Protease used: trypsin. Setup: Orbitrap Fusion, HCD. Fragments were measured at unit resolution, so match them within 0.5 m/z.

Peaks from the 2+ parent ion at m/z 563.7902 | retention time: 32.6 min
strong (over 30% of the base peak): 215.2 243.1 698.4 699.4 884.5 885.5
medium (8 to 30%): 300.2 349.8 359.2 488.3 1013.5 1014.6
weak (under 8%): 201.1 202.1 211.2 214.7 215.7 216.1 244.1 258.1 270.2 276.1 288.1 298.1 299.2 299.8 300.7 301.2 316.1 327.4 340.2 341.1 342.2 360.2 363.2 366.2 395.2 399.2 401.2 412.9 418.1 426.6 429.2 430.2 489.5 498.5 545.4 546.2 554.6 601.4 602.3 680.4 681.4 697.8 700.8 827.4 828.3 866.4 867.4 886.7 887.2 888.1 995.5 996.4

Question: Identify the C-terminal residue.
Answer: Arginine (R)

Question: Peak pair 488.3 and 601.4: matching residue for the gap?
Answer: Gap of 113.1 observed, consistent with residue mass 113.1 for leucine or isoleucine (L/I).

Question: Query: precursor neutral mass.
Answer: In daltons, 1125.566, from (m/z − 1.00728) × 2.

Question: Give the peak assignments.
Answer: 359.2 y3 +PSR | 488.3 y4 +E | 601.4 y5 +I | 698.4 y6 +P | 349.8 y6(2+) | 827.4 y7 +E | 884.5 y8 +G | 1013.5 y9 +E | 243.1 b2 +IE | 300.2 b3 +G | 429.2 b4 +E | 342.2 y3-NH3 | 681.4 y6-NH3 | 995.5 y9-H2O | 215.2 a2 | 401.2 a4 | 360.2 y3 isotope | 430.2 b4 isotope | 489.5 y4 isotope | 602.3 y5 isotope | 699.4 y6 isotope | 828.3 y7 isotope | 885.5 y8 isotope | 1014.6 y9 isotope

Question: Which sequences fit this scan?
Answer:
1) IEGEPIEPSR (confidence 99%)

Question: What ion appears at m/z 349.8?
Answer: m/z: 349.8 | Ion: y6(2+) | Description: the last 6 residues (PIEPSR), charge 2+

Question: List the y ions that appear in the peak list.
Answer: y3, y4, y5, y6, y7, y8 and y9.